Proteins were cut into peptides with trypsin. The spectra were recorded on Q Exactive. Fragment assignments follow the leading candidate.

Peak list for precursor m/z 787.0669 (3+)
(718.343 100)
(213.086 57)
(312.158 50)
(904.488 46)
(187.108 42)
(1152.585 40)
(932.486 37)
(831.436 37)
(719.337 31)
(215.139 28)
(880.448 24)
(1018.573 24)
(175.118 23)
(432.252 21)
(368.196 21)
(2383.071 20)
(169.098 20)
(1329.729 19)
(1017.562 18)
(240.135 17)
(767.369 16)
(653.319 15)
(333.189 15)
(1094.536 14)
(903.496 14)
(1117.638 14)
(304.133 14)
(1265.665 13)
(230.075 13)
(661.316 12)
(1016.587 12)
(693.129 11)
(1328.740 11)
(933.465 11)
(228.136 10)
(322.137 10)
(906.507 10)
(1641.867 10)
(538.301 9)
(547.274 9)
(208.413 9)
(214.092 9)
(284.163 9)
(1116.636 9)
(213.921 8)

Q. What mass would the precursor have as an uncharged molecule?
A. 2358.179 Da, the result of (m/z minus 1.00728) times 3.

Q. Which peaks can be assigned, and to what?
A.
169.098	internal PA
175.118	y1+
187.108	a2+
215.139	internal TI
228.136	internal NI
230.075	internal DN
240.135	internal PAA
284.163	a3+
312.158	b3+
322.137	internal GYT
333.189	y3+
432.252	y4+
538.301	internal PAAQAV
547.274	y5+
653.319	b7+
661.316	y6+
718.343	y7+
831.436	y8+
880.448	y17-H2O++
932.486	y9+
1094.536	b11+
1152.585	y11+
1265.665	y12+
1641.867	b16+

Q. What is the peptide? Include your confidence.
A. DVPAAQAVDNILGYTIGNDVSAR
P(correct): 0.95
Runners-up: none found

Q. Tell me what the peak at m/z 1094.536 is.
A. The peak at m/z 1094.536 is b11+: the first 11 residues (DVPAAQAVDNI), charge 1+.

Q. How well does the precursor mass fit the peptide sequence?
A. Against the calculated m/z of 787.0678, the error is -1.1 ppm.

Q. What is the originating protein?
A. Protein Rv2993c (Rv2993c, I6Y276), residues 127 to 149.

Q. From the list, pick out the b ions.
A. b3, b7, b11 and b16.